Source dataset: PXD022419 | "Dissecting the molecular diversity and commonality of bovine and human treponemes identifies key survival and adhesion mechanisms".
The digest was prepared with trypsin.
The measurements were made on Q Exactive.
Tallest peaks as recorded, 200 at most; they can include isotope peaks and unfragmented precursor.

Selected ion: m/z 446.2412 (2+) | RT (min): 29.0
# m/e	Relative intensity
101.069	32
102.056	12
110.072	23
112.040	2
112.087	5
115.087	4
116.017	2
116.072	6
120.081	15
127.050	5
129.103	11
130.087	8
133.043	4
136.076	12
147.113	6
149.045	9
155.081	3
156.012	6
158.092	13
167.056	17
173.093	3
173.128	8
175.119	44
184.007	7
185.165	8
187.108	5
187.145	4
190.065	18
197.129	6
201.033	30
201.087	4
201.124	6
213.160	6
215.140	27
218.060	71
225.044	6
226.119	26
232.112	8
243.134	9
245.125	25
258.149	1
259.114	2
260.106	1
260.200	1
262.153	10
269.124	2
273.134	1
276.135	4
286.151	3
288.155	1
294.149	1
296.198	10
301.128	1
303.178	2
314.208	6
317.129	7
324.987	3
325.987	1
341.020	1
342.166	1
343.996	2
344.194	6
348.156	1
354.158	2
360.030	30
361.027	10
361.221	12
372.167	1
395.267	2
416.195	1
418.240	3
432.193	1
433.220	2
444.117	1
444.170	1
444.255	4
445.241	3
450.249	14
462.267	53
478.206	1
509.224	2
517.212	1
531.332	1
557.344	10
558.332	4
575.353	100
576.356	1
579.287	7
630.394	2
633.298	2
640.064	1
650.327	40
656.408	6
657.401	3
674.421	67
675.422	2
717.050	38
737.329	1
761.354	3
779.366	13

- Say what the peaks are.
  112.087 is Imm-R-NH3 | 133.043 is Imm-C(cam) | 158.092 is y(1)-NH3 | 173.128 is int(TV-CO) | 175.119 is y(1) | 185.165 is int(VL-CO) | 187.108 is int(VS) | 187.145 is int(LT-CO) | 190.065 is a(2) | 197.129 is int(LT-H2O) | 201.124 is int(TV) | 213.160 is int(VL) | 215.140 is int(LT) | 218.060 is b(2) | 232.112 is int(C[Carbamidomethyl]V-CO) | 245.125 is y(2)-NH3 | 260.106 is int(C[Carbamidomethyl]V) | 262.153 is y(2) | 288.155 is int(TVS) | 296.198 is int(VLT-H2O) | 314.208 is int(VLT) | 317.129 is b(3) | 344.194 is y(3)-NH3 | 361.221 is y(3) | 444.255 is y(4)-H2O | 462.267 is y(4) | 557.344 is y(5)-H2O | 558.332 is y(5)-NH3 | 575.353 is y(5) | 576.356 is y(5) M+1 | 656.408 is y(6)-H2O | 657.401 is y(6)-NH3 | 674.421 is y(6) | 675.422 is y(6) M+1

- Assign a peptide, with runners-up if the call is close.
  GC[Carbamidomethyl]VLTVSR
Certainty: 99%

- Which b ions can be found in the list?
  b2 and b3.

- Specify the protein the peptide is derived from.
  Uncharacterized protein (HMPREF9195_00707, A0AA87TGZ9, Treponema medium), residues 108 to 115.